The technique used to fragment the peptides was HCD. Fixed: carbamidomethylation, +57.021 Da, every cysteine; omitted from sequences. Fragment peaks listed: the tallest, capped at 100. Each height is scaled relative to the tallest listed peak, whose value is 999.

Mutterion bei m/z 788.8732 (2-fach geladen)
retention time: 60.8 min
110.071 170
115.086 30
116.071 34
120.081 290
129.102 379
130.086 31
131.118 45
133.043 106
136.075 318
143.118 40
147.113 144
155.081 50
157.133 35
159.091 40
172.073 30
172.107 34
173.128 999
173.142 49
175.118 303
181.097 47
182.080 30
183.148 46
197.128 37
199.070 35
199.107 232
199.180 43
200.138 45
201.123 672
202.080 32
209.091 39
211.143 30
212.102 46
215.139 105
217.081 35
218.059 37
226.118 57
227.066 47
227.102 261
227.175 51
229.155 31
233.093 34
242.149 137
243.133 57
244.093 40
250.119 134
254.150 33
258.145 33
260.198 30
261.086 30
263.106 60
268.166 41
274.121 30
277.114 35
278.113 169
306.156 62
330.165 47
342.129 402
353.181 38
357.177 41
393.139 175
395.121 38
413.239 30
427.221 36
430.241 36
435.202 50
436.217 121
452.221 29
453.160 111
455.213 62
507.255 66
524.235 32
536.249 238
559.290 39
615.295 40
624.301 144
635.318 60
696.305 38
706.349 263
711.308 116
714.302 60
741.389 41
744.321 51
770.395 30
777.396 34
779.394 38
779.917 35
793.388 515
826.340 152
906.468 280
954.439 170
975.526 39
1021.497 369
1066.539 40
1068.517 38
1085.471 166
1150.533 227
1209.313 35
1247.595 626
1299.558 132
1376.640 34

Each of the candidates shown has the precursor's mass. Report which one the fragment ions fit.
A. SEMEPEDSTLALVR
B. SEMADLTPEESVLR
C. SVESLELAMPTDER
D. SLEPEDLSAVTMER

D. Matched b and y ions: 2 for A, 2 for B, 1 for C and 15 for D.

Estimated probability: 90%
Peak labels: 173.128 -> a2, 175.118 -> y1, 199.107 -> int(EP-CO), 201.123 -> b2, 209.091 -> int(EP-H2O), 215.139 -> int(LE-CO), 227.102 -> int(EP), 233.093 -> int(TM), 243.133 -> int(LE), 258.145 -> int(SAV), 330.165 -> b3, 342.129 -> int(PED), 427.221 -> b4, 435.202 -> y3, 455.213 -> int(PEDL), 536.249 -> y4, 615.295 -> y11-H2O(2+), 624.301 -> y11(2+), 635.318 -> y5, 706.349 -> y6, 793.388 -> y7, 906.468 -> y8, 1021.497 -> y9, 1150.533 -> y10, 1247.595 -> y11, 1376.640 -> y12